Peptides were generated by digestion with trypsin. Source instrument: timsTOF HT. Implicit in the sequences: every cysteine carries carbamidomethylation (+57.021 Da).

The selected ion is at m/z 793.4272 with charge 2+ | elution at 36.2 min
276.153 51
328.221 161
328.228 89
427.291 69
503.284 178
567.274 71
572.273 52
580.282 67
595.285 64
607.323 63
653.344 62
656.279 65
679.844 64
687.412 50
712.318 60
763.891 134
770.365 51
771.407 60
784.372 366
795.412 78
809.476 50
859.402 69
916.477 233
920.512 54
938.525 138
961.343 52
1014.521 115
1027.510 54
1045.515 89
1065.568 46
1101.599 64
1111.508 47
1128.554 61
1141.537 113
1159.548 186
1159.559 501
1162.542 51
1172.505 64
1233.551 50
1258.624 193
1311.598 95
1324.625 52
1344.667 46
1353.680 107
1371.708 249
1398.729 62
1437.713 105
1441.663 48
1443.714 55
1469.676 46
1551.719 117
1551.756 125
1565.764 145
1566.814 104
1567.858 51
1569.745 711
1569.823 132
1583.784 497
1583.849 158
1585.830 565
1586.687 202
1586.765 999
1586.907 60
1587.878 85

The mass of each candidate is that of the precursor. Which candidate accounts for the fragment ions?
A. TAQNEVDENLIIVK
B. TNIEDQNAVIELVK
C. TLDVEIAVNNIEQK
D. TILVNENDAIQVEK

D fits best. The counts of b and y ions that match are 0 for A, 0 for B, 1 for C and 11 for D.

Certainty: confident
Peak annotations: 276.153 -> y2; 328.221 -> b3; 427.291 -> b4; 503.284 -> y4; 580.282 -> y10++; 653.344 -> b6-NH3; 687.412 -> y6; 916.477 -> y8; 1027.510 -> y9-H2O; 1045.515 -> y9; 1065.568 -> b10-H2O; 1141.537 -> y10-H2O; 1159.559 -> y10; 1258.624 -> y11; 1371.708 -> y12